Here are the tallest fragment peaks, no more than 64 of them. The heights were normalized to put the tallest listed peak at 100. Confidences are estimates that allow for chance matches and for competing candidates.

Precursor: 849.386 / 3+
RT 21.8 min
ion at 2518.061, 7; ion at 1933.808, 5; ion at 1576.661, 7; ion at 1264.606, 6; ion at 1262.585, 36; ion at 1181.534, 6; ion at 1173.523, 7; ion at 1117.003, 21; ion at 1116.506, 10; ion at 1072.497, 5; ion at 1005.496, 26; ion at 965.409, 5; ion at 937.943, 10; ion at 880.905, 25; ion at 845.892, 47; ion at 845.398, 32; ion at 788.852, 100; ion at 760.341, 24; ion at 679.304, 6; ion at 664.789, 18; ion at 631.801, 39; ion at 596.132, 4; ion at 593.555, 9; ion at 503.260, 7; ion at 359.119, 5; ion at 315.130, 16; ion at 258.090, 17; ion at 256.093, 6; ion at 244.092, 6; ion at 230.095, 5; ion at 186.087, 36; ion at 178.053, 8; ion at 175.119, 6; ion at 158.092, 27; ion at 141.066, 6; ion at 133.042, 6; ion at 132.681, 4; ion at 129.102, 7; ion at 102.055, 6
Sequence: NAENEDLALGPC[Carbamidomethyl]PC[Carbamidomethyl]PSKSQMATR
Posterior probability: 90%
PTMs: carbamidomethylation on C12 and carbamidomethylation on C14
Molecular formula: C102H168N32O38S3
Theoretical neutral mass: 2545.1359 Da
Matched intensity: 80%
Backbone bonds with an ion: 9 of 22
Source protein: Fibronectin type III domain-containing protein 8 (FNDC8, Q8TC99)
Protein positions: 129-151
Species: Homo sapiens
Neutral mass: 2545.136 Da
Residues the ladder does not order: N1-A2, N4-L7, P11-C12, P13-C14, P15-T22
Peak assignments:
- y1, 175.119
- y9, 1005.496
- y9(2+), 503.260
- y11, 1262.585
- y11(2+), 631.801
- y13(2+), 760.341
- y14(2+), 788.852
- y15(2+), 845.398
- y16(2+), 880.905
- y20(2+), 1116.506
- b2, 186.087
- b3, 315.130
- a2, 158.092
- internal PC[Carbamidomethyl]-28, 230.095
- internal EN, 244.092
- internal PC[Carbamidomethyl], 258.090
- internal NED, 359.119
- imm. E, 102.055
- imm. C(cam), 133.042
- y15(2+) M+1, 845.892
- y20(2+) M+1, 1117.003

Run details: Sample from Homo sapiens. Conditions of this sample: material: ejaculated spermatozoa. enzyme=trypsin. Fragmentation mode: HCD.